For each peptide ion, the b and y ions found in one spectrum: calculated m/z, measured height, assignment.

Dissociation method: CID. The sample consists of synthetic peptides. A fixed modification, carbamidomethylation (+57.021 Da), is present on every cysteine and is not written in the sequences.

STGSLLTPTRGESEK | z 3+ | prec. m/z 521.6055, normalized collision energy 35
m/z=189.087 abundance=55 annotation=b2
m/z=246.108 abundance=4 annotation=b3
m/z=333.140 abundance=12 annotation=b4
m/z=353.180 abundance=2 annotation=y6^2
m/z=363.187 abundance=2 annotation=y3
m/z=403.704 abundance=1 annotation=y7^2
m/z=446.225 abundance=28 annotation=b5
m/z=452.230 abundance=37 annotation=y8^2
m/z=502.754 abundance=109 annotation=y9^2
m/z=507.783 abundance=9 annotation=b10^2
m/z=549.251 abundance=2 annotation=y5
m/z=559.296 abundance=156 annotation=y10^2
m/z=559.309 abundance=156 annotation=b6
m/z=600.815 abundance=1 annotation=b12^2
m/z=615.838 abundance=49 annotation=y11^2
m/z=644.331 abundance=15 annotation=b13^2
m/z=659.354 abundance=48 annotation=y12^2
m/z=660.356 abundance=16 annotation=b7
m/z=687.865 abundance=1000 annotation=y13^2
m/z=708.852 abundance=4 annotation=b14^2
m/z=738.389 abundance=10 annotation=y14^2
m/z=757.409 abundance=1 annotation=b8
m/z=858.457 abundance=4 annotation=b9
m/z=903.453 abundance=1 annotation=y8

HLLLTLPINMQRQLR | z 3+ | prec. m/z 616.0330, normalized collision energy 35
m/z=175.119 abundance=2 annotation=y1
m/z=239.163 abundance=2 annotation=b4^2
m/z=251.150 abundance=111 annotation=b2
m/z=288.203 abundance=7 annotation=y2
m/z=346.229 abundance=60 annotation=b6^2
m/z=364.234 abundance=31 annotation=b3
m/z=394.755 abundance=3 annotation=b7^2
m/z=416.235 abundance=6 annotation=y6^2
m/z=416.262 abundance=6 annotation=y3
m/z=451.297 abundance=7 annotation=b8^2
m/z=473.256 abundance=13 annotation=y7^2
m/z=477.318 abundance=29 annotation=b4
m/z=508.319 abundance=27 annotation=b9^2
m/z=572.363 abundance=36 annotation=y4
m/z=573.839 abundance=18 annotation=b10^2
m/z=578.324 abundance=63 annotation=y9^2
m/z=578.366 abundance=63 annotation=b5
m/z=634.866 abundance=30 annotation=y10^2
m/z=637.868 abundance=3 annotation=b11^2
m/z=685.390 abundance=90 annotation=y11^2
m/z=691.450 abundance=14 annotation=b6
m/z=700.421 abundance=11 annotation=y5
m/z=715.919 abundance=11 annotation=b12^2
m/z=741.932 abundance=258 annotation=y12^2
m/z=779.948 abundance=10 annotation=b13^2
m/z=788.503 abundance=6 annotation=b7
m/z=798.474 abundance=1000 annotation=y13^2
m/z=831.462 abundance=26 annotation=y6
m/z=836.490 abundance=18 annotation=b14^2
m/z=855.016 abundance=233 annotation=y14^2
m/z=901.587 abundance=6 annotation=b8
m/z=945.505 abundance=2 annotation=y7
m/z=1015.630 abundance=19 annotation=b9
m/z=1058.589 abundance=1 annotation=y8
m/z=1146.670 abundance=1 annotation=b10
m/z=1155.641 abundance=1 annotation=y9

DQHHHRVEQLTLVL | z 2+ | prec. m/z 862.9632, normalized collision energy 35
m/z=244.093 abundance=2 annotation=b2
m/z=344.254 abundance=8 annotation=y3
m/z=381.152 abundance=21 annotation=b3
m/z=445.302 abundance=11 annotation=y4
m/z=455.723 abundance=3 annotation=b7^2
m/z=518.211 abundance=32 annotation=b4
m/z=520.244 abundance=9 annotation=b8^2
m/z=558.386 abundance=12 annotation=y5
m/z=584.274 abundance=82 annotation=b9^2
m/z=604.362 abundance=6 annotation=y10^2
m/z=640.816 abundance=145 annotation=b10^2
m/z=655.270 abundance=36 annotation=b5
m/z=672.891 abundance=54 annotation=y11^2
m/z=686.445 abundance=35 annotation=y6
m/z=691.340 abundance=212 annotation=b11^2
m/z=741.420 abundance=59 annotation=y12^2
m/z=747.882 abundance=745 annotation=b12^2
m/z=797.416 abundance=1000 annotation=b13^2
m/z=805.450 abundance=323 annotation=y13^2
m/z=811.371 abundance=67 annotation=b6
m/z=815.487 abundance=26 annotation=y7
m/z=910.439 abundance=40 annotation=b7
m/z=914.556 abundance=31 annotation=y8
m/z=1039.482 abundance=67 annotation=b8
m/z=1070.657 abundance=43 annotation=y9
m/z=1167.540 abundance=44 annotation=b9
m/z=1207.716 abundance=78 annotation=y10
m/z=1280.624 abundance=34 annotation=b10
m/z=1344.775 abundance=31 annotation=y11
m/z=1381.672 abundance=5 annotation=b11
m/z=1494.756 abundance=2 annotation=b12

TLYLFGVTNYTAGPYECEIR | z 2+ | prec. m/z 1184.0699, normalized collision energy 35
m/z=378.202 abundance=7 annotation=b3
m/z=417.246 abundance=12 annotation=y3
m/z=491.286 abundance=16 annotation=b4
m/z=577.276 abundance=82 annotation=y4
m/z=598.274 abundance=1 annotation=y10^2
m/z=638.355 abundance=26 annotation=b5
m/z=679.806 abundance=7 annotation=y11^2
m/z=695.376 abundance=20 annotation=b6
m/z=706.319 abundance=56 annotation=y5
m/z=736.827 abundance=1 annotation=y12^2
m/z=787.351 abundance=2 annotation=y13^2
m/z=794.445 abundance=83 annotation=b7
m/z=836.885 abundance=5 annotation=y14^2
m/z=865.396 abundance=11 annotation=y15^2
m/z=869.382 abundance=25 annotation=y6
m/z=895.492 abundance=35 annotation=b8
m/z=938.930 abundance=44 annotation=y16^2
m/z=966.435 abundance=350 annotation=y7
m/z=995.472 abundance=77 annotation=y17^2
m/z=1009.535 abundance=29 annotation=b9
m/z=1023.456 abundance=1000 annotation=y8
m/z=1077.004 abundance=91 annotation=y18^2
m/z=1094.494 abundance=402 annotation=y9
m/z=1172.599 abundance=115 annotation=b10
m/z=1195.541 abundance=408 annotation=y10
m/z=1273.646 abundance=92 annotation=b11
m/z=1344.683 abundance=194 annotation=b12
m/z=1358.604 abundance=180 annotation=y11
m/z=1401.705 abundance=89 annotation=b13
m/z=1472.647 abundance=173 annotation=y12
m/z=1498.758 abundance=2 annotation=b14
m/z=1573.695 abundance=395 annotation=y13
m/z=1661.821 abundance=22 annotation=b15
m/z=1672.764 abundance=37 annotation=y14
m/z=1729.785 abundance=155 annotation=y15
m/z=1790.864 abundance=39 annotation=b16
m/z=1876.853 abundance=47 annotation=y16
m/z=1950.894 abundance=10 annotation=b17
m/z=1989.938 abundance=6 annotation=y17

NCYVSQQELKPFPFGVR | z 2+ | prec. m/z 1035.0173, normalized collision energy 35
m/z=331.209 abundance=12 annotation=y3
m/z=438.144 abundance=109 annotation=b3
m/z=474.277 abundance=1 annotation=y8^2
m/z=478.277 abundance=10 annotation=y4
m/z=537.213 abundance=35 annotation=b4
m/z=575.330 abundance=150 annotation=y5
m/z=595.340 abundance=1 annotation=y10^2
m/z=624.245 abundance=17 annotation=b5
m/z=659.369 abundance=7 annotation=y11^2
m/z=674.322 abundance=4 annotation=b11^2
m/z=722.398 abundance=27 annotation=y6
m/z=723.399 abundance=18 annotation=y12^2
m/z=752.303 abundance=22 annotation=b6
m/z=766.915 abundance=91 annotation=y13^2
m/z=796.382 abundance=4 annotation=b13^2
m/z=816.449 abundance=59 annotation=y14^2
m/z=819.451 abundance=1000 annotation=y7
m/z=869.917 abundance=9 annotation=b14^2
m/z=880.362 abundance=40 annotation=b7
m/z=897.981 abundance=94 annotation=y15^2
m/z=898.427 abundance=94 annotation=b15^2
m/z=947.546 abundance=274 annotation=y8
m/z=977.996 abundance=25 annotation=y16^2
m/z=1009.404 abundance=91 annotation=b8
m/z=1060.630 abundance=164 annotation=y9
m/z=1122.488 abundance=78 annotation=b9
m/z=1189.673 abundance=121 annotation=y10
m/z=1250.583 abundance=40 annotation=b10
m/z=1317.731 abundance=103 annotation=y11
m/z=1347.636 abundance=10 annotation=b11
m/z=1445.790 abundance=36 annotation=y12
m/z=1494.705 abundance=41 annotation=b12
m/z=1532.822 abundance=151 annotation=y13
m/z=1591.757 abundance=5 annotation=b13
m/z=1631.890 abundance=28 annotation=y14
m/z=1738.826 abundance=8 annotation=b14
m/z=1794.954 abundance=20 annotation=y15
m/z=1795.847 abundance=12 annotation=b15
m/z=1894.916 abundance=32 annotation=b16

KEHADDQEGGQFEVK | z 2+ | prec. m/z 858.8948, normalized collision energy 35
m/z=246.181 abundance=27 annotation=y2
m/z=258.145 abundance=14 annotation=b2
m/z=375.224 abundance=30 annotation=y3
m/z=395.204 abundance=57 annotation=b3
m/z=447.222 abundance=1 annotation=y8^2
m/z=466.241 abundance=56 annotation=b4
m/z=477.202 abundance=4 annotation=b8^2
m/z=505.712 abundance=7 annotation=b9^2
m/z=511.251 abundance=2 annotation=y9^2
m/z=522.292 abundance=94 annotation=y4
m/z=534.223 abundance=13 annotation=b10^2
m/z=581.268 abundance=209 annotation=b5
m/z=598.252 abundance=69 annotation=b11^2
m/z=626.278 abundance=3 annotation=y11^2
m/z=650.351 abundance=31 annotation=y5
m/z=671.787 abundance=116 annotation=b12^2
m/z=696.295 abundance=438 annotation=b6
m/z=707.372 abundance=62 annotation=y6
m/z=730.326 abundance=1000 annotation=y13^2
m/z=736.308 abundance=375 annotation=b13^2
m/z=764.394 abundance=326 annotation=y7
m/z=785.842 abundance=695 annotation=b14^2
m/z=794.847 abundance=276 annotation=y14^2
m/z=824.353 abundance=84 annotation=b7
m/z=893.436 abundance=128 annotation=y8
m/z=953.396 abundance=222 annotation=b8
m/z=1010.417 abundance=51 annotation=b9
m/z=1021.495 abundance=331 annotation=y9
m/z=1067.439 abundance=55 annotation=b10
m/z=1136.522 abundance=399 annotation=y10
m/z=1195.497 abundance=150 annotation=b11
m/z=1251.549 abundance=312 annotation=y11
m/z=1322.586 abundance=301 annotation=y12
m/z=1342.566 abundance=78 annotation=b12
m/z=1459.645 abundance=80 annotation=y13
m/z=1471.608 abundance=233 annotation=b13
m/z=1570.677 abundance=75 annotation=b14
m/z=1588.687 abundance=27 annotation=y14

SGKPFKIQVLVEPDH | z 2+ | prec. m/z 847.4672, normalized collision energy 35
m/z=271.104 abundance=37 annotation=y2
m/z=273.156 abundance=18 annotation=b3
m/z=368.156 abundance=384 annotation=y3
m/z=370.208 abundance=14 annotation=b4
m/z=404.714 abundance=2 annotation=y7^2
m/z=443.761 abundance=6 annotation=b8^2
m/z=493.295 abundance=5 annotation=b9^2
m/z=497.199 abundance=135 annotation=y4
m/z=517.277 abundance=40 annotation=b5
m/z=525.285 abundance=3 annotation=y9^2
m/z=549.837 abundance=8 annotation=b10^2
m/z=589.332 abundance=19 annotation=y10^2
m/z=596.267 abundance=118 annotation=y5
m/z=599.371 abundance=28 annotation=b11^2
m/z=645.372 abundance=70 annotation=b6
m/z=663.893 abundance=48 annotation=b12^2
m/z=709.352 abundance=238 annotation=y6
m/z=711.393 abundance=181 annotation=y12^2
m/z=758.456 abundance=144 annotation=b7
m/z=769.932 abundance=248 annotation=b14^2
m/z=775.440 abundance=143 annotation=y13^2
m/z=808.420 abundance=119 annotation=y7
m/z=886.515 abundance=84 annotation=b8
m/z=936.479 abundance=103 annotation=y8
m/z=985.583 abundance=247 annotation=b9
m/z=1049.563 abundance=188 annotation=y9
m/z=1098.667 abundance=218 annotation=b10
m/z=1177.658 abundance=62 annotation=y10
m/z=1197.735 abundance=689 annotation=b11
m/z=1324.726 abundance=22 annotation=y11
m/z=1326.778 abundance=1000 annotation=b12
m/z=1421.779 abundance=383 annotation=y12
m/z=1423.831 abundance=23 annotation=b13
m/z=1538.858 abundance=283 annotation=b14

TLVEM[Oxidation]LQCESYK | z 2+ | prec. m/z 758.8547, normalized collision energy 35
m/z=215.139 abundance=22 annotation=b2
m/z=310.176 abundance=83 annotation=y2
m/z=314.207 abundance=99 annotation=b3
m/z=397.208 abundance=236 annotation=y3
m/z=443.250 abundance=73 annotation=b4
m/z=464.216 abundance=9 annotation=y7^2
m/z=526.251 abundance=205 annotation=y4
m/z=537.733 abundance=72 annotation=y8^2
m/z=590.285 abundance=84 annotation=b5
m/z=602.255 abundance=172 annotation=y9^2
m/z=651.789 abundance=1000 annotation=y10^2
m/z=686.281 abundance=659 annotation=y5
m/z=703.370 abundance=221 annotation=b6
m/z=708.331 abundance=60 annotation=y11^2
m/z=814.340 abundance=636 annotation=y6
m/z=831.428 abundance=236 annotation=b7
m/z=927.424 abundance=394 annotation=y7
m/z=991.459 abundance=109 annotation=b8
m/z=1074.459 abundance=446 annotation=y8
m/z=1120.501 abundance=208 annotation=b9
m/z=1203.502 abundance=679 annotation=y9
m/z=1207.533 abundance=96 annotation=b10
m/z=1302.570 abundance=291 annotation=y10
m/z=1370.597 abundance=84 annotation=b11
m/z=1415.655 abundance=1 annotation=y11

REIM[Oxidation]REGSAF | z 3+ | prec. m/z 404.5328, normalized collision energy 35
m/z=166.086 abundance=122 annotation=y1
m/z=237.123 abundance=11 annotation=y2
m/z=273.639 abundance=3 annotation=b4^2
m/z=286.151 abundance=1 annotation=b2
m/z=324.155 abundance=3 annotation=y3
m/z=333.664 abundance=1 annotation=y6^2
m/z=351.689 abundance=6 annotation=b5^2
m/z=381.177 abundance=2 annotation=y4
m/z=399.235 abundance=1 annotation=b3
m/z=416.211 abundance=3 annotation=b6^2
m/z=444.721 abundance=9 annotation=b7^2
m/z=463.724 abundance=2 annotation=y8^2
m/z=488.237 abundance=33 annotation=b8^2
m/z=510.219 abundance=6 annotation=y5
m/z=523.756 abundance=1000 annotation=b9^2
m/z=528.245 abundance=1 annotation=y9^2
m/z=546.270 abundance=1 annotation=b4
m/z=666.321 abundance=2 annotation=y6
m/z=831.414 abundance=1 annotation=b6
m/z=888.436 abundance=1 annotation=b7

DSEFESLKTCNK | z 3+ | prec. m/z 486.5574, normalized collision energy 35
m/z=147.113 abundance=5 annotation=y1
m/z=203.066 abundance=73 annotation=b2
m/z=211.097 abundance=4 annotation=y3^2
m/z=261.156 abundance=8 annotation=y2
m/z=261.621 abundance=8 annotation=y4^2
m/z=325.668 abundance=24 annotation=y5^2
m/z=332.109 abundance=20 annotation=b3
m/z=382.210 abundance=7 annotation=y6^2
m/z=421.186 abundance=8 annotation=y3
m/z=425.726 abundance=73 annotation=y7^2
m/z=479.177 abundance=7 annotation=b4
m/z=490.247 abundance=19 annotation=y8^2
m/z=519.243 abundance=2 annotation=b9^2
m/z=522.234 abundance=26 annotation=y4
m/z=563.782 abundance=1000 annotation=y9^2
m/z=599.258 abundance=11 annotation=b10^2
m/z=608.220 abundance=8 annotation=b5
m/z=628.303 abundance=925 annotation=y10^2
m/z=650.329 abundance=4 annotation=y5
m/z=656.280 abundance=12 annotation=b11^2
m/z=671.819 abundance=44 annotation=y11^2
m/z=695.252 abundance=2 annotation=b6
m/z=763.413 abundance=2 annotation=y6
m/z=808.336 abundance=3 annotation=b7
m/z=850.445 abundance=2 annotation=y7
m/z=1126.556 abundance=1 annotation=y9
m/z=1197.509 abundance=1 annotation=b10

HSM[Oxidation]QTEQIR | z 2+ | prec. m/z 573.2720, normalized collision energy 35
m/z=175.119 abundance=449 annotation=y1
m/z=225.098 abundance=153 annotation=b2
m/z=416.262 abundance=281 annotation=y3
m/z=461.227 abundance=1000 annotation=y7^2
m/z=486.216 abundance=61 annotation=b8^2
m/z=504.743 abundance=178 annotation=y8^2
m/z=545.304 abundance=206 annotation=y4
m/z=646.352 abundance=133 annotation=y5
m/z=730.282 abundance=213 annotation=b6
m/z=774.410 abundance=254 annotation=y6
m/z=858.341 abundance=25 annotation=b7
m/z=921.446 abundance=146 annotation=y7
m/z=971.425 abundance=408 annotation=b8
m/z=1008.478 abundance=324 annotation=y8